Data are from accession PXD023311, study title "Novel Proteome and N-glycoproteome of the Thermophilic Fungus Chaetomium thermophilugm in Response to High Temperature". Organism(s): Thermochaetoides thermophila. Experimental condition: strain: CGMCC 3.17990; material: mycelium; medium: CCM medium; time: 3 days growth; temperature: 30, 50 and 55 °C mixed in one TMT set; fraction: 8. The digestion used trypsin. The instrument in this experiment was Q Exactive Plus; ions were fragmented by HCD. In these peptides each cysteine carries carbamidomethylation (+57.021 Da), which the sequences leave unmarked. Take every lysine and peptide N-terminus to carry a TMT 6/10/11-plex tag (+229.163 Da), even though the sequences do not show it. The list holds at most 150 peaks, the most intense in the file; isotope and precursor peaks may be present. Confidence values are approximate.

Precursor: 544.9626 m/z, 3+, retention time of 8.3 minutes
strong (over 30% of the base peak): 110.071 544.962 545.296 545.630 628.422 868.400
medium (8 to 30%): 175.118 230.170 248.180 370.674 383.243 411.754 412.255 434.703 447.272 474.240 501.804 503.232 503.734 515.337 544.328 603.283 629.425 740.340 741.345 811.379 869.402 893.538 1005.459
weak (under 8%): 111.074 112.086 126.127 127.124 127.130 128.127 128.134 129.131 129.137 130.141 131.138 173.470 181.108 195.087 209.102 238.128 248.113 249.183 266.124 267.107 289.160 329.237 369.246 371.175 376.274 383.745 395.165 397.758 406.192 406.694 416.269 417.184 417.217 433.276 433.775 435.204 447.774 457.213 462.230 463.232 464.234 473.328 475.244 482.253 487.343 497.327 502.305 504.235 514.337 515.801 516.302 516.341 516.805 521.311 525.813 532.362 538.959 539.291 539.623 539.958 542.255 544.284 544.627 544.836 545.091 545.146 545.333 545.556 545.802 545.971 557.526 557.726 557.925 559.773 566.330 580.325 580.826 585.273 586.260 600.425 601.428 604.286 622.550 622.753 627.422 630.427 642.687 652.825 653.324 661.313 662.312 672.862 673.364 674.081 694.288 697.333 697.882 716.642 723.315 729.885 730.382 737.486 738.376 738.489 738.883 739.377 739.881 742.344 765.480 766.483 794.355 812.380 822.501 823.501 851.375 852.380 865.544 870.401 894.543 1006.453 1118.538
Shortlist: {"VSVLHGAHEGQNR": "very high"}
Explained intensity: 85% | Bonds covered: 12 of 12 | From protein: RNA helicase (CTHT_0052410, G0SDN5) | Residues: 439-451 | Organism: Chaetomium thermophilum | Measured neutral mass: 1631.866 Da | Order taken from the database: none
Annotated peaks: 175.118 (y1), 289.160 (y2), 417.217 (y3), 474.240 (y4), 603.283 (y5), 740.340 (y6), 370.674 (y6++), 811.379 (y7), 406.192 (y7++), 868.400 (y8), 434.703 (y8++), 1005.459 (y9), 503.232 (y9++), 1118.538 (y10), 559.773 (y10++), 652.825 (y12++), 329.237 (b1), 416.269 (b2), 515.337 (b3), 628.422 (b4), 765.480 (b5), 383.243 (b5++), 822.501 (b6), 411.754 (b6++), 893.538 (b7), 447.272 (b7++), 515.801 (b8++), 580.325 (b9++), 672.862 (b11++), 729.885 (b12++), 457.213 (y4-NH3), 585.273 (y5-H2O), 586.260 (y5-NH3), 723.315 (y6-NH3), 794.355 (y7-NH3), 851.375 (y8-NH3), 497.327 (b3-H2O), 487.343 (a3), 600.425 (a4), 737.486 (a5), 865.544 (a7), 538.959 (precursor-H2O+++), 544.962 (precursor+++), 181.108 (internal AH-CO), 195.087 (internal HG), 209.102 (internal AH), 266.124 (internal HGA), 267.107 (internal HE), 395.165 (internal GAHE), 110.071 (imm H), 112.086 (imm R-NH3), 230.170 (cleaved tag), 126.127 (reporter ion), 127.124 (reporter ion), 127.130 (reporter ion), 128.127 (reporter ion), 128.134 (reporter ion), 129.131 (reporter ion), 129.137 (reporter ion), 130.141 (reporter ion), 131.138 (reporter ion), 111.074 (imm H 13C), 371.175 (y6++ 13C), 383.745 (b5++ 13C), 406.694 (y7++ 13C), 412.255 (b6++ 13C), 435.204 (y8++ 13C), 447.774 (b7++ 13C), 475.244 (y4 13C), 503.734 (y9++ 13C), 504.235 (y9++ 13C2), 516.302 (b8++ 13C), 516.341 (b3 13C), 516.805 (b8++ 13C2), 539.291 (precursor-H2O+++ 13C), 539.623 (precursor-H2O+++ 13C2), 539.958 (precursor-H2O+++ 13C3), 545.296 (precursor+++ 13C), 545.630 (precursor+++ 13C2), 580.826 (b9++ 13C), 601.428 (a4 13C), 604.286 (y5 13C), 629.425 (b4 13C), 630.427 (b4 13C2), 653.324 (y12++ 13C), 673.364 (b11++ 13C), 730.382 (b12++ 13C), 738.489 (a5 13C), 741.345 (y6 13C), 742.344 (y6 13C2), 766.483 (b5 13C), 812.380 (y7 13C), 823.501 (b6 13C), 852.380 (y8-NH3 13C), 869.402 (y8 13C), 870.401 (y8 13C2), 894.543 (b7 13C), 1006.453 (y9 13C)